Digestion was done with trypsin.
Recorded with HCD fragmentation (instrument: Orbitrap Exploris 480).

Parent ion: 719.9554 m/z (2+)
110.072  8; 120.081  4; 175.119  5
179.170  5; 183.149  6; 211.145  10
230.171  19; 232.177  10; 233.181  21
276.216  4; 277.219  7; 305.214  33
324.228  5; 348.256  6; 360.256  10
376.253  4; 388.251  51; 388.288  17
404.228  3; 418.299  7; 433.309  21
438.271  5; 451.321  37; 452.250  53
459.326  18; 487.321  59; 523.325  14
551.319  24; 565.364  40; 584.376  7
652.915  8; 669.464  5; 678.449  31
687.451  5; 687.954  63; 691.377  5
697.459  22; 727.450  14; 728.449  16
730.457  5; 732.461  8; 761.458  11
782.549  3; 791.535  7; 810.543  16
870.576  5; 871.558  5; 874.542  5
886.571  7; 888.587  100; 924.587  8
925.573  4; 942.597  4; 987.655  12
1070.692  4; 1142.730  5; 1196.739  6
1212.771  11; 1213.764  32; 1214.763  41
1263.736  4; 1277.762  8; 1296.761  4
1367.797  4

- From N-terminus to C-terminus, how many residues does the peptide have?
  The peptide is 7 residues long.

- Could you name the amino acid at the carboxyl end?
  Lysine, written K.

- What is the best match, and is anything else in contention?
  {"(tmtpro)-M(ox)VPLLNK(tmtpro)": 0.99}

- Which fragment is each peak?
  451.321 -> y1, 565.364 -> y2, 678.449 -> y3, 791.535 -> y4, 888.587 -> y5, 987.655 -> y6, 452.250 -> b1, 551.319 -> b2, 761.458 -> b4, 874.542 -> b5, 433.309 -> y1-H2O, 871.558 -> y5-NH3, 487.321 -> b2-CH4SO, 584.376 -> b3-CH4SO, 697.459 -> b4-CH4SO, 810.543 -> b5-CH4SO, 924.587 -> b6-CH4SO, 523.325 -> a2, 687.954 -> p-CH4SO^2, 324.228 -> int. PLL, 438.271 -> int. PLLN, 305.214 -> whole tag